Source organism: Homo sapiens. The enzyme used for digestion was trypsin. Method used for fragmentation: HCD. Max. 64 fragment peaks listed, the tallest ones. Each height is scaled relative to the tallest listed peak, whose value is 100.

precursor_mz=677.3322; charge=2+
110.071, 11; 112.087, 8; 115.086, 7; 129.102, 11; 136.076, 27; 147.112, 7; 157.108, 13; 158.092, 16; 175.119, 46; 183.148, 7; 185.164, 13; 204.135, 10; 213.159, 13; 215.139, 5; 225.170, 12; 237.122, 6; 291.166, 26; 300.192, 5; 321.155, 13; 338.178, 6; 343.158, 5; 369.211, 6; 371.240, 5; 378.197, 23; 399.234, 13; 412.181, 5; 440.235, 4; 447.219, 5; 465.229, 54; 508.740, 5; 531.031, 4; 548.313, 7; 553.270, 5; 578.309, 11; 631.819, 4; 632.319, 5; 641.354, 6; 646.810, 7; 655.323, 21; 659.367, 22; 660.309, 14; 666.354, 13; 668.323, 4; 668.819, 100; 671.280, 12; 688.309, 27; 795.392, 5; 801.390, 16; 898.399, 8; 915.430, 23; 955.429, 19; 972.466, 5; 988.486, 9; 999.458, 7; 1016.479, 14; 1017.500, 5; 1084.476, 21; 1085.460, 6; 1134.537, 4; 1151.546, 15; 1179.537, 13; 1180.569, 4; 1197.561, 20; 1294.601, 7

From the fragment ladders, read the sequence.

The neutral mass calculated from the precursor m/z 677.3322 and charge 2+ is 1352.650 Da.

y ladder, read from the C-terminal end, beginning with water plus a proton (19.018):
y1 175.119: +156.101 = R
y2 338.178: +163.059 = Y
y4 553.270: +215.092 = a gap (could be N + T, or Q + S, in either order)
y5 666.354: +113.084 = L/I
y6 795.392: +129.038 = E
y7 955.429: +160.037 = C(+57.02)
y8 1084.476: +129.047 = E
y9 1197.561: +113.085 = L/I
Final y -> MH+: 156.10 = R

The b-ion series, read from the N-terminus, with a start of 1.007 (one proton):
b 399.234: +398.227 = unidentified residues
b 688.309: +289.075 = a gap (could be C(+57.02) + E, in either order)
b 801.390: +113.081 = L/I
b 915.430: +114.040 = N
b 1016.479: +101.049 = T
b 1179.537: +163.058 = Y
Remaining mass between the last b ion and MH+ - H2O: 156.11 = R

matched_peptide = RLEC(+57.02)EINTYR; calculated_mass = 1352.651 Da. The ladders do not distinguish L from I.

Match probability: 99%
Ion assignments: y1 (175.119) | y2 (338.178) | y4 (553.270) | y5 (666.354) | y6 (795.392) | y7 (955.429) | y8 (1084.476) | y9 (1197.561) | b3 (399.234) | b5 (688.309) | b6 (801.390) | b7 (915.430) | b8 (1016.479) | b8²⁺ (508.740) | b9 (1179.537) | y1-H2O (157.108) | y1-NH3 (158.092) | y2-NH3 (321.155) | b5-NH3 (671.280) | b7-NH3 (898.399) | b8-NH3 (999.458) | a3 (371.240) | a5 (660.309) | a8 (988.486) | a9 (1151.546) | precursor-H2O²⁺ (668.323) | precursor-NH3²⁺ (668.819) | Imm-R-NH3 (112.087) | Imm-Y (136.076)